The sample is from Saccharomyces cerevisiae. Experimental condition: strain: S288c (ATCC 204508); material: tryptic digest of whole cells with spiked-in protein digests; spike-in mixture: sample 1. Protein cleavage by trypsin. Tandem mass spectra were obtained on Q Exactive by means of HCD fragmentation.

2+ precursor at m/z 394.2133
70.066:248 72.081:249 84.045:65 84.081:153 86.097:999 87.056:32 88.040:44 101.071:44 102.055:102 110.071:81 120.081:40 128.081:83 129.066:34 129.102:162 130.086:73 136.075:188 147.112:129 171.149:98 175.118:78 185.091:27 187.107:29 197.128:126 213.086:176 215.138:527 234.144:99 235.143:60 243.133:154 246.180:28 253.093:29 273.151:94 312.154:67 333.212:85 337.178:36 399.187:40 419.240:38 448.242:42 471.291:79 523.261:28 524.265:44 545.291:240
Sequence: LEPDVSK
Reliability: 0.98
Modifications: none
Monoisotopic mass: 786.4123 Da
Precursor mass error: -0.4 ppm
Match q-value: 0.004
From protein: Copper chaperone ATX1 (ATX1, P38636)
Residues: 29-35
Species: Saccharomyces cerevisiae
Observed mass: 786.412 Da
Labelled peaks:
70.066 248 imm(P)
72.081 249 imm(V)
84.045 65 imm(E-H2O)
84.081 153 imm(K-NH3)
86.097 999 imm(L/I)
87.056 32 unknown
88.040 44 imm(D)
101.071 44 unknown
102.055 102 imm(E)
110.071 81 unknown
120.081 40 unknown
128.081 83 unknown
129.066 34 unknown
129.102 162 y1-H2O
130.086 73 y1-NH3
136.075 188 unknown
147.112 129 y1
171.149 98 unknown
175.118 78 unknown
185.091 27 PD-CO internal
187.107 29 VS internal
197.128 126 unknown
213.086 176 PD internal
215.138 527 a2
234.144 99 y2
235.143 60 unknown
243.133 154 b2
246.180 28 unknown
253.093 29 unknown
273.151 94 y5++
312.154 67 PDV internal
333.212 85 y3
337.178 36 unknown
399.187 40 PDVS internal
419.240 38 unknown
448.242 42 y4
471.291 79 unknown
523.261 28 unknown
524.265 44 unknown
545.291 240 y5